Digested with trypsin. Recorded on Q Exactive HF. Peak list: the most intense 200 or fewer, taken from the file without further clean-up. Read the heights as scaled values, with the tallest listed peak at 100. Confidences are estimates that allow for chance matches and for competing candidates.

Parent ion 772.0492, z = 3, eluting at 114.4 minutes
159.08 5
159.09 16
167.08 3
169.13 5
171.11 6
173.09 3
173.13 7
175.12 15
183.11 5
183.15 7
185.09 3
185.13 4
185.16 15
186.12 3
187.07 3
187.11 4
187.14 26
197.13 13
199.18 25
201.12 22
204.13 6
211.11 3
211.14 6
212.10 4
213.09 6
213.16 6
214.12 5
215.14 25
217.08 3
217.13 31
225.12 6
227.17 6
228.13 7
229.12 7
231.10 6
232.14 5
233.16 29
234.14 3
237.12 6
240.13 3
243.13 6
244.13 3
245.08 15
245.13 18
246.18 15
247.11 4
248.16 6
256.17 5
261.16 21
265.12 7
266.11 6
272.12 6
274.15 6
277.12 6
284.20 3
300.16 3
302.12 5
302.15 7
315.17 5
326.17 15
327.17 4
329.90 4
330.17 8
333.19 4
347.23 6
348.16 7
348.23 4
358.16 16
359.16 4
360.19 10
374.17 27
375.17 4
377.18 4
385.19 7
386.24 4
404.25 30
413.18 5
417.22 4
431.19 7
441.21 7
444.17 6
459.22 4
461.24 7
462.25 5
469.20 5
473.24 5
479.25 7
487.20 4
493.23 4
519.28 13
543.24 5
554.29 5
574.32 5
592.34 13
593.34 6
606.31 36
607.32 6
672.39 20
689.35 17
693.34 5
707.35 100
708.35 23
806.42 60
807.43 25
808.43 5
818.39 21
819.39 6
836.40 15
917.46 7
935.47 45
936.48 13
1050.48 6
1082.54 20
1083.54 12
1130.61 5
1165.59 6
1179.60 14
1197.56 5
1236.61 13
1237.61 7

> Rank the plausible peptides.
LTYTLDEIEGPFEVTSDGTVK (0.99)

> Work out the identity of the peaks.
246.18 y2
347.23 y3
404.25 y4
519.28 y5
606.31 y6
806.42 y8
935.47 y9
1082.54 y10
1179.60 y11
1236.61 y12
215.14 b2
479.25 b4
592.34 b5
707.35 b6
836.40 b7
386.24 y4-H2O
917.46 y9-H2O
197.13 b2-H2O
360.19 b3-H2O
461.24 b4-H2O
574.32 b5-H2O
689.35 b6-H2O
818.39 b7-H2O
187.14 a2
159.08 int GT
173.13 int VT-CO
183.11 int VT-H2O
187.07 int EG
201.12 int VT
217.08 int DE-CO
217.13 int PF-CO
225.12 int EI-H2O
229.12 int LD
237.12 int TY-CO
243.13 int EI
245.08 int DE
245.13 int PF
247.11 int TY-H2O
265.12 int TY
277.12 int FE
300.16 int IEG
302.15 int GPF
330.17 int TLD
358.16 int LDE
374.17 int PFE
431.19 int EGPF
473.24 int PFEV
487.20 int DEIE
493.23 int YTLD
462.25 b4-H2O 13C
593.34 b5 13C
807.43 y8 13C
808.43 y8 13C2
819.39 b7-H2O 13C
936.48 y9 13C
1083.54 y10 13C
1237.61 y12 13C

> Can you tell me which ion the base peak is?
The m/z 707.35 peak is b6, meaning the first 6 residues (LTYTLD), charge 1+.